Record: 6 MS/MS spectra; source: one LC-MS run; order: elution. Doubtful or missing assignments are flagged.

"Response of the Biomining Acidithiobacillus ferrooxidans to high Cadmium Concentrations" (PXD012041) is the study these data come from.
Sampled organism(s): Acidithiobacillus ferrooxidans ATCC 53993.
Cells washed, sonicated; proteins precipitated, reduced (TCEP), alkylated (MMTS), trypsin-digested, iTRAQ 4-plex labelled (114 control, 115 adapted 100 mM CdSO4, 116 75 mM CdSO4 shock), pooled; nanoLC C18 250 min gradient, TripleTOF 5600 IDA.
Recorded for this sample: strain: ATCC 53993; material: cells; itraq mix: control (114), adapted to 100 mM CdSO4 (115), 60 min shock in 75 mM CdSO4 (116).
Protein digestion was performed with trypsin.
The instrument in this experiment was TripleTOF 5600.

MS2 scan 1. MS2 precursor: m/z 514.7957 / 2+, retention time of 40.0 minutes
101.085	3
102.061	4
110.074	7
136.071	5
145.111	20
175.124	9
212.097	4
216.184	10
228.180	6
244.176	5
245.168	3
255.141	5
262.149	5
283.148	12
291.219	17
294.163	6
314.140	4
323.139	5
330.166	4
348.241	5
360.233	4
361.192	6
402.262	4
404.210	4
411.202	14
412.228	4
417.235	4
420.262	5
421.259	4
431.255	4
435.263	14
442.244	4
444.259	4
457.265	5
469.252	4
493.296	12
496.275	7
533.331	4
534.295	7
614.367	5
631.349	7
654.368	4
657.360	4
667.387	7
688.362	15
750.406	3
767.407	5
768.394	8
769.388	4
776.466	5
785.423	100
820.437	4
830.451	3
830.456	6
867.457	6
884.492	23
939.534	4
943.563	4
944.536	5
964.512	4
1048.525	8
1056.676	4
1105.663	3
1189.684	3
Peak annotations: 262.149 (y2+) | 631.349 (y6+) | 688.362 (y7+) | 785.423 (y8+) | 244.176 (b1+) | 654.368 (b6+) | 767.407 (y8-H2O+) | 768.394 (y8-NH3+) | 216.184 (a1+)
Best candidate: (itraq4)-VPGGAQLSR - tentative, 50%; else (itraq4)-VPGGAQISR - tentative, 50%

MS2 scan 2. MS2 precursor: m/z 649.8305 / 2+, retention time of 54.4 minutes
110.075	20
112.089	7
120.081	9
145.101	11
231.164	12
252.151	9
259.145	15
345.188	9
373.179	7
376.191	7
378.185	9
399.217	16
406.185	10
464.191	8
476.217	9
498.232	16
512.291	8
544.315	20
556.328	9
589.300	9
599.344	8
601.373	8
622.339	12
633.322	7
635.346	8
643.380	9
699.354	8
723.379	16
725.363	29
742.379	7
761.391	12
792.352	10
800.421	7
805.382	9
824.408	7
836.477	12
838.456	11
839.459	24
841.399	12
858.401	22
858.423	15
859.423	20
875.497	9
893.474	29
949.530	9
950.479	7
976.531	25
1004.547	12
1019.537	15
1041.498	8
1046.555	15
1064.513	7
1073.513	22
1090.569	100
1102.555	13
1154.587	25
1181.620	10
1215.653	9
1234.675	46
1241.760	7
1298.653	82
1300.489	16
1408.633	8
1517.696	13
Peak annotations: 622.339 (y5+) | 723.379 (y6+) | 836.477 (y7+) | 893.474 (y8+) | 406.185 (b2+) | 376.191 (y3-NH3+) | 120.081 (immonium F)
Best candidate: (itraq4)-NM(ox)GLTQTFAR - fairly confident, 90%

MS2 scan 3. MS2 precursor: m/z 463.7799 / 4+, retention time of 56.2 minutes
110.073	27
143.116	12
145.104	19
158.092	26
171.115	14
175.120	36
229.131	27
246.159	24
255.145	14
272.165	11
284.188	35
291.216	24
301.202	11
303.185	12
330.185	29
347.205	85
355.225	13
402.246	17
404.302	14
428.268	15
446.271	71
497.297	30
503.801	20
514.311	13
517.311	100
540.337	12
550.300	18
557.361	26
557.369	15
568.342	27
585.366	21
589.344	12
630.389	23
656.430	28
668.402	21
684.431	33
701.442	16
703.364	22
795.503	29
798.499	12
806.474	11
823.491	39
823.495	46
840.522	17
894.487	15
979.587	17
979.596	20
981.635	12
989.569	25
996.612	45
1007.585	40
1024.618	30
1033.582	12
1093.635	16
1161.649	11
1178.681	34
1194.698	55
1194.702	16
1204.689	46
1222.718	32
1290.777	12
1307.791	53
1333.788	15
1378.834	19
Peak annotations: 175.120 (y1+) | 246.159 (y2+) | 347.205 (y3+) | 446.271 (y4+) | 517.311 (y5+) | 630.389 (y6+) | 585.366 (b4+) | 684.431 (b5+) | 840.522 (b6+) | 1024.618 (b8+) | 1222.718 (b10+) | 668.402 (b11++) | 158.092 (y1-NH3+) | 229.131 (y2-NH3+) | 428.268 (y4-H2O+) | 497.297 (b3-NH3+) | 568.342 (b4-NH3+) | 823.495 (b6-NH3+) | 1007.585 (b8-NH3+) | 503.801 (b8-H2O++) | 1204.689 (b10-H2O+) | 557.369 (a4+) | 171.115 (internal AV)
Best candidate: (itraq4)-RVNAVRPSPTLAVTAR - confident, 99%

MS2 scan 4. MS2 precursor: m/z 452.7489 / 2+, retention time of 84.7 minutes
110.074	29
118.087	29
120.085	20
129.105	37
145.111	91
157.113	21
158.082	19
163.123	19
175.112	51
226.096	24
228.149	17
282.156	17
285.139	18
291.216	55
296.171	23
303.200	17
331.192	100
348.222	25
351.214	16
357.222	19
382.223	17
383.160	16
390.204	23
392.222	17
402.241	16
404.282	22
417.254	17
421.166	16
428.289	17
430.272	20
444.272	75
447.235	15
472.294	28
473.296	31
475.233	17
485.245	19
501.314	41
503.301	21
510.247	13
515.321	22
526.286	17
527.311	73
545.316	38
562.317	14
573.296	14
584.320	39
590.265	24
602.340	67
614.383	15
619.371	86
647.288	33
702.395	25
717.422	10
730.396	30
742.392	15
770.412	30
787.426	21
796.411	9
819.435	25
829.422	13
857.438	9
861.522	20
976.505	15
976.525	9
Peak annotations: 118.087 (y1+) | 331.192 (b1+) | 444.272 (b2+) | 545.316 (b3+) | 602.340 (b4+) | 730.396 (b5+) | 787.426 (b6+) | 527.311 (b3-H2O+) | 584.320 (b4-H2O+) | 303.200 (a1+) | 145.111 (whole tag)
Best candidate: (itraq4)-WLTGQGV - confident, 99%

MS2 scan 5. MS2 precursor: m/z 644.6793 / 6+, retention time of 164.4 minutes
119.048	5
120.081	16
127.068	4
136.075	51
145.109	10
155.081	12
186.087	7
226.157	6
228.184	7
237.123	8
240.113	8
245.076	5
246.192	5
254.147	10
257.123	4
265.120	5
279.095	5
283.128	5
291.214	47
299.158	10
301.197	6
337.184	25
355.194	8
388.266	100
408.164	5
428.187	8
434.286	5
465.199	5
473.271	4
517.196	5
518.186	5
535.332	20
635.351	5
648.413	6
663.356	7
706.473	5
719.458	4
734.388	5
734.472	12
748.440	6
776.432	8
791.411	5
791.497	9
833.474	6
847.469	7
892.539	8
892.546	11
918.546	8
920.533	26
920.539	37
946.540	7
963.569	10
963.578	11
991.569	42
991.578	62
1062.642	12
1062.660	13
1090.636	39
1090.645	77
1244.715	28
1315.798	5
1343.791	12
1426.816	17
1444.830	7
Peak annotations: 291.214 (y1+) | 388.266 (y2+) | 535.332 (y3+) | 648.413 (y4+) | 719.458 (y5+) | 734.472 (b4+) | 791.497 (b5+) | 920.539 (b6+) | 991.578 (b7+) | 1090.645 (b8+) | 1244.715 (b10+) | 1343.791 (b11+) | 1444.830 (b12+) | 1426.816 (b12-H2O+) | 434.286 (a3+) | 892.546 (a6+) | 963.578 (a7+) | 1062.642 (a8+) | 155.081 (internal PG) | 186.087 (internal QG) | 245.076 (internal DE) | 254.147 (internal VPG) | 257.123 (internal QGA) | 279.095 (internal YD) | 355.194 (internal PGVT) | 120.081 (immonium F) | 136.075 (immonium Y) | 145.109 (whole tag)
Best candidate: (itraq4)-LGFK(itraq4)GEAVPGVTYYIQGAYDEAGLGNANALFPK(itraq4) - fairly confident, 90%

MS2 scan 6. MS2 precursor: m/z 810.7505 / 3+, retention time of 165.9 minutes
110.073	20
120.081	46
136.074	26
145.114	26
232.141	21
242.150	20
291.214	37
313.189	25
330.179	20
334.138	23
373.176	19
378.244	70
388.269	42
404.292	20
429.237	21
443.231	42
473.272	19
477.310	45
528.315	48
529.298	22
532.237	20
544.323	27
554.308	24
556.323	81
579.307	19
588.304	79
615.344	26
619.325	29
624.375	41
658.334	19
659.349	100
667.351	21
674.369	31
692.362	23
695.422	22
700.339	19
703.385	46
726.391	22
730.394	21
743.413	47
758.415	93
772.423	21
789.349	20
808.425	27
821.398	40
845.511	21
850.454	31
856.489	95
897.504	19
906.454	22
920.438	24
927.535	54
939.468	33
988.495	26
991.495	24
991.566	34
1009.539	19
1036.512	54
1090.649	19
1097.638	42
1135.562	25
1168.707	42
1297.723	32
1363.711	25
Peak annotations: 291.214 (y1+) | 378.244 (y2+) | 477.310 (y3+) | 624.375 (y4+) | 695.422 (y5+) | 939.468 (y7+) | 232.141 (b1+) | 443.231 (b3+) | 556.323 (b4+) | 703.385 (b5+) | 850.454 (b6+) | 1036.512 (b8+) | 1135.562 (b9+) | 1363.711 (b11+) | 334.138 (internal FAD) | 619.325 (internal PNIFF) | 120.081 (immonium F)
Best candidate: (itraq4)-SPNIFFADVLDQEDAFVSK(itraq4) - confident, 99%
Likely interfering peptide: (itraq4)-TLNDAVVM(ox)QEAGLAIQALQQR [z=3] - 588.304 (b4+) | 743.413 (y6+) | 758.415 (b6+) | 927.535 (y8+) | 1097.638 (y10+) | 1297.723 (y12+)